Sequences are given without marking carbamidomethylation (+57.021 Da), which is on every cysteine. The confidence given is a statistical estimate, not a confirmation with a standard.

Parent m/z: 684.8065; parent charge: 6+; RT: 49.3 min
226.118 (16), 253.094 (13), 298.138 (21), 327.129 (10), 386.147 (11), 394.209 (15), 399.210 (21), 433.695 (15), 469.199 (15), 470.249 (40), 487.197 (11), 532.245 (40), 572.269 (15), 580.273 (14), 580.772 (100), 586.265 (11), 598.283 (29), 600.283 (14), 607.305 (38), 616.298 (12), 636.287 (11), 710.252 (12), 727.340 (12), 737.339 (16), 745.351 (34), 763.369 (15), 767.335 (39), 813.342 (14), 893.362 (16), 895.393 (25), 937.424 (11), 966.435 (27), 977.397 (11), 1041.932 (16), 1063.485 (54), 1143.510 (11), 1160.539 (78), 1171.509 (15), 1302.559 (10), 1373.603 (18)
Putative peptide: TAVGEGTFVPGACTIHEAYAMAHDCPAEPPAQCHASHR, probability 90%
Calculated mass: 4102.7931 Da; Share of listed intensity explained: 76%; Backbone bonds with an ion: 10 of 37; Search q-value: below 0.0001; Protein match: Uncharacterized protein (LMXM_31_0360, E9B2F7); Location: 191-228; Organism: Leishmania mexicana; Measured neutral mass: 4102.795 Da; Order not shown by the fragments: T1-T7, V9-E28, S36-R38
Labelled peaks:
  226.118 internal-PGA
  253.094 internal-HD
  298.138 internal-PAE
  386.147 internal-PGAC
  394.209 internal-PPAQ
  399.210 y3
  470.249 y4
  487.197 internal-PGACT
  532.245 y9++
  572.269 y10-NH3++
  580.772 y10++
  598.283 b7-H2O
  600.283 internal-PGACTI
  607.305 y5
  616.298 b7
  636.287 y11-H2O++
  745.351 b8-H2O
  763.369 b8
  767.335 y6
  895.393 y7
  966.435 y8
  1063.485 y9
  1143.510 y10-NH3
  1160.539 y10

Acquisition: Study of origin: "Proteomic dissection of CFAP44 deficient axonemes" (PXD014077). The sample under study is from Leishmania mexicana MHOM/GT/2001/U1103. The peptides result from digestion with trypsin. Fragment spectra were generated by HCD and measured on Q Exactive.